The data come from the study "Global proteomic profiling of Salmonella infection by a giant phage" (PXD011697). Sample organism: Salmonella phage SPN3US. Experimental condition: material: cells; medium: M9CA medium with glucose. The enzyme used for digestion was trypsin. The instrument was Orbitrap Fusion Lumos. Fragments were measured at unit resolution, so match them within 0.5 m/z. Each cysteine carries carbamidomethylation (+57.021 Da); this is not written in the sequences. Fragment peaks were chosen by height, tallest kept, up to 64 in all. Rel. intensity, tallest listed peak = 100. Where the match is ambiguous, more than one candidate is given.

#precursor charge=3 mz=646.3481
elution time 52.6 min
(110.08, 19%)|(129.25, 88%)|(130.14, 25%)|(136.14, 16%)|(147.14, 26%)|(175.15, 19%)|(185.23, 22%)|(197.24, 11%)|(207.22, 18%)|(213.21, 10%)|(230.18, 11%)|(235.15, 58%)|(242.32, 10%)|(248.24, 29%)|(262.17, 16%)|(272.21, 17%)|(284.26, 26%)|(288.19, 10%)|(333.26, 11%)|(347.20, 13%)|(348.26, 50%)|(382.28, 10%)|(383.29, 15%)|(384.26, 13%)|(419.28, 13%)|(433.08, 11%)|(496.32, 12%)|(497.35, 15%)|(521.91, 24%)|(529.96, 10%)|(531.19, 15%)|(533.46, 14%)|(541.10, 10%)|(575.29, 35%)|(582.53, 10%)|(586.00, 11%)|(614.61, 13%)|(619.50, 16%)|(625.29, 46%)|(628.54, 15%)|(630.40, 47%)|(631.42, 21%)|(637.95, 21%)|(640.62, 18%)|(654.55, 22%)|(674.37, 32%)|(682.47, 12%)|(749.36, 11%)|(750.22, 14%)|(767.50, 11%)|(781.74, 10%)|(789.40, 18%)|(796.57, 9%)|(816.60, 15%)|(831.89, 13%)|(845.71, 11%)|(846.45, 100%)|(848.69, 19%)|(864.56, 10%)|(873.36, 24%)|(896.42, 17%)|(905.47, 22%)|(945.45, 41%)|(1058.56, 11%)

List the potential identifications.
KLGM(+15.99)KPGEAIEHPWVTK
Estimated confidence: 99%

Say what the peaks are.
Imm-H: 110.08
y1-18: 129.25
y1: 147.14
y2-18: 230.18
b2: 242.32
y2: 248.24
y3: 347.20
b10^3: 348.26
y4: 533.46
y9^2: 541.10
b11^2: 586.00
y5: 630.40
y5 isotope: 631.42
precursor-18^3: 640.62
b12^2: 654.55
y12^2: 682.47
y6-18: 749.36
y6: 767.50
b15^2: 845.71
y15^2: 848.69
y7: 896.42

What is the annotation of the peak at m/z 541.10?
Ion y9^2 is the peak at m/z 541.10: the last 9 residues (AIEHPWVTK), charge 2+.

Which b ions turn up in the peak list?
b2, b10, b11, b12 and b15.